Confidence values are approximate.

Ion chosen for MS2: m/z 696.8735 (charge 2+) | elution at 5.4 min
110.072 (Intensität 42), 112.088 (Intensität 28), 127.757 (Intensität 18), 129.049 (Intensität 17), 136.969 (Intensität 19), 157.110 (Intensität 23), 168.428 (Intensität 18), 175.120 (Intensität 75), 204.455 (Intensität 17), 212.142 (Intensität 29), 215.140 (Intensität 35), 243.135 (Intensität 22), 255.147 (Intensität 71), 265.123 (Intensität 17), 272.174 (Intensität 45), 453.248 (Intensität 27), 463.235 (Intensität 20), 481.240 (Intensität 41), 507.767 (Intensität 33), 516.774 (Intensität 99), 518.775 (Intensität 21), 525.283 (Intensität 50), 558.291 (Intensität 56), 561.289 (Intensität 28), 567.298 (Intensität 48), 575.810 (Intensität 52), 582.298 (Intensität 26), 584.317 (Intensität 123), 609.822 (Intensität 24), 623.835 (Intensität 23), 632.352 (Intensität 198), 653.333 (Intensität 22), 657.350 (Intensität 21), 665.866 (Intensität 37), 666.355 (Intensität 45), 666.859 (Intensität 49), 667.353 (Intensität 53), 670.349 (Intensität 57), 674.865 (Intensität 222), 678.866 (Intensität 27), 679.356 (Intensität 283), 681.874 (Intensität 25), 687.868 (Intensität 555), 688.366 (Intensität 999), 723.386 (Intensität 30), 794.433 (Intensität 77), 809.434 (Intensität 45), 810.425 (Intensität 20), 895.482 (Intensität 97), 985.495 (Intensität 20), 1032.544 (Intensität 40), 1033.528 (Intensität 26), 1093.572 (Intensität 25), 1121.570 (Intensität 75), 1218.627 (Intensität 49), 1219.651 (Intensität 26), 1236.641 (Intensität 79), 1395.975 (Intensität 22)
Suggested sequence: ELTHTARPSGAPR
Probability: 99%
Modified residues: none
Monoisotopic mass: 1391.7270 Da
Error: +3.9 ppm
Share of listed intensity explained: 71%
Bonds covered: 9 of 12
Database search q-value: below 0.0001
Protein match: Carbon monoxide dehydrogenase (DEACI_1305, A0A8S0WZ83)
Order taken from the database: P8-A11
Peaks accounted for:
m/z 175.120: y1
m/z 272.174: y2
m/z 584.317: y6
m/z 525.283: y10++
m/z 575.810: y11++
m/z 632.352: y12++
m/z 243.135: b2
m/z 481.240: b4
m/z 582.298: b5
m/z 653.333: b6
m/z 809.434: b7
m/z 1121.570: b11
m/z 561.289: b11++
m/z 1218.627: b12
m/z 609.822: b12++
m/z 157.110: y1-H2O
m/z 255.147: y2-NH3
m/z 567.298: y6-NH3
m/z 723.386: y7-NH3
m/z 794.433: y8-NH3
m/z 895.482: y9-NH3
m/z 1032.544: y10-NH3
m/z 623.835: y12-NH3++
m/z 463.235: b4-H2O
m/z 516.774: b10-H2O++
m/z 215.140: a2
m/z 453.248: a4
m/z 1093.572: a11
m/z 687.868: precursor-H2O++
m/z 688.366: precursor-NH3++
m/z 110.072: H immonium
m/z 112.088: R-NH3 immonium

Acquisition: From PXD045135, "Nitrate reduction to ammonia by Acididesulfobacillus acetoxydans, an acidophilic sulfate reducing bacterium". Derived from Acididesulfobacillus acetoxydans. The sample: strain: DSM 29876; material: cells; medium: anoxic basal medium with glycerol and yeast extract; time: mid-exponential phase; treatment: nitrate as electron acceptor (20 mM nitrate). Protease used: trypsin. Acquisition details: instrument Orbitrap Exploris 480, fragmentation HCD.